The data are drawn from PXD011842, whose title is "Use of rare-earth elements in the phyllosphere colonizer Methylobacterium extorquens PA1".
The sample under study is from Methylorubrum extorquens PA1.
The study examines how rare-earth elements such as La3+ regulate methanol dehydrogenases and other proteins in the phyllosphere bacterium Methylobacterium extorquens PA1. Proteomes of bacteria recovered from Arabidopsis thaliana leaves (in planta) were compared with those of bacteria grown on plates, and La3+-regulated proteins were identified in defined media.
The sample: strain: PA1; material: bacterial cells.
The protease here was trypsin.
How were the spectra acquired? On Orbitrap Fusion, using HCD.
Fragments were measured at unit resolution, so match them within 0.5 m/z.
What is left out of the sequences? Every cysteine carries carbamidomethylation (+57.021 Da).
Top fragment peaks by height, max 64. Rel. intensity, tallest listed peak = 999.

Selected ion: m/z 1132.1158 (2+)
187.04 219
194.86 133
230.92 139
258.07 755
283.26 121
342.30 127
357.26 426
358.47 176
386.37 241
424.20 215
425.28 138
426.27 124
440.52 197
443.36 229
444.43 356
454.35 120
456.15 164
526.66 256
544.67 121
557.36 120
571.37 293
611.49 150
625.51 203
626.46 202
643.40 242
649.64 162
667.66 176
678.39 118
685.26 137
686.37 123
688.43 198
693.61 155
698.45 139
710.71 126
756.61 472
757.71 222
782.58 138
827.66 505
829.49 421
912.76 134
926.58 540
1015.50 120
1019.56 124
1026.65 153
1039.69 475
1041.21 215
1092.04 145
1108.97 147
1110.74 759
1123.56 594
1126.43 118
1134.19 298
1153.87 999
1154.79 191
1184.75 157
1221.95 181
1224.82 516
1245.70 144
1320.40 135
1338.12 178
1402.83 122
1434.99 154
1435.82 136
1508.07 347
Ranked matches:
1. HGFTSLLAVIAPNLPCKPNTL | 99%
Modifications: only the fixed ones
Elemental formula: C103H167N27O28S
Calculated monoisotopic mass: 2262.2195 Da
Precursor mass error: -1.1 ppm
Explained intensity: 49%
Backbone bonds with an ion: 10 of 20
Protein: 5,6,7,8-tetrahydromethanopterin hydro-lyase (Mchl_2169, B7KXE2)
Protein positions: 47-67
Peak identities: {"y10": 1153.87, "b11": 1110.74, "p-H2O^2": 1123.56, "b9": 926.58, "y11": 1224.82, "b8": 827.66, "b10": 1039.69, "b7": 756.61, "y7": 829.49, "y4": 444.43, "y14": 1508.07, "b6": 643.40, "b4": 443.36, "b7 isotope": 757.71, "b6-H2O": 625.51, "y10 isotope": 1154.79, "y12": 1338.12, "b14": 1434.99, "b14 isotope": 1435.82, "b3": 342.30}